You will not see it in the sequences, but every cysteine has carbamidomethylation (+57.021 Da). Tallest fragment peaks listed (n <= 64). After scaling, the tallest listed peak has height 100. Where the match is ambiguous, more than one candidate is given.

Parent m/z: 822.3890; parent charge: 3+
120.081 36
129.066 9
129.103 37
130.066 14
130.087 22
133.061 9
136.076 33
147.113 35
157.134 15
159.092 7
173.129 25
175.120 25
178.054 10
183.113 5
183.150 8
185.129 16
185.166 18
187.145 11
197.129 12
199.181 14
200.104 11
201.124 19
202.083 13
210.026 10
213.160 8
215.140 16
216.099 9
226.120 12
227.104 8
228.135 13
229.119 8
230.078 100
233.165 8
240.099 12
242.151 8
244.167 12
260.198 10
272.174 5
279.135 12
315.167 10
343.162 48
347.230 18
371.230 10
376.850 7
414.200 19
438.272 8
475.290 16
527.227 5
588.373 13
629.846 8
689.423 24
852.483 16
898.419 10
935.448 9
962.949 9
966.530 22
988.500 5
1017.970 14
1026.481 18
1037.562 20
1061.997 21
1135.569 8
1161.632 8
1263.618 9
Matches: {"DNLAQQSFNMEQANYTIQSLK and a sodium ion in place of a proton (+21.982 Da), position not fixed by the fragments": "fairly confident"}
Protein: Charged multivesicular body protein 5 (CHMP5, Q9NZZ3); Measured neutral mass: 2464.145 Da
Annotation: 120.08 is immonium F | 129.10 is y1-18 | 130.09 is y1-17 | 136.08 is immonium Y | 147.11 is y1 | 157.13 is int. LA-28 | 173.13 is int. SL-28 | 183.11 is int. SL-18 | 185.13 is int. LA | 187.15 is int. TI-28 | 197.13 is int. TI-18 | 200.10 is int. AQ | 201.12 is int. SL | 202.08 is a2 | 215.14 is int. TI | 216.10 is int. QS | 228.14 is int. NL | 230.08 is b2 | 242.15 is int. IQ | 260.20 is y2 | 315.17 is a3 | 343.16 is b3 | 347.23 is y3 | 414.20 is b4 | 475.29 is y4 | 588.37 is y5 | 689.42 is y6 | 852.48 is y7 | 898.42 is y15^2 | 966.53 is y8 | 1017.97 is y17-17^2 | 1026.48 is y17^2 | 1037.56 is y9 | 1062.00 is y18^2

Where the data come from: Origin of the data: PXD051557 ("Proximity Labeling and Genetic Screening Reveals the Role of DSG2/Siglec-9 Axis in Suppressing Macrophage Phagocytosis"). The biological source of the sample is Homo sapiens. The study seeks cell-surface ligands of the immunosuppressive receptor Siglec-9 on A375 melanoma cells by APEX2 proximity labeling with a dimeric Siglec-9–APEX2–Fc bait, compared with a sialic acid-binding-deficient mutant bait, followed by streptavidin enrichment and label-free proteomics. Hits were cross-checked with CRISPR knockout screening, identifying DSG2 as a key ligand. Conditions of this sample: strain: A375 melanoma cell line; material: cells; extract: streptavidin enrichment of biotinylated proteins. Proteolytic enzyme: trypsin. MS/MS on Q Exactive, fragmentation by HCD.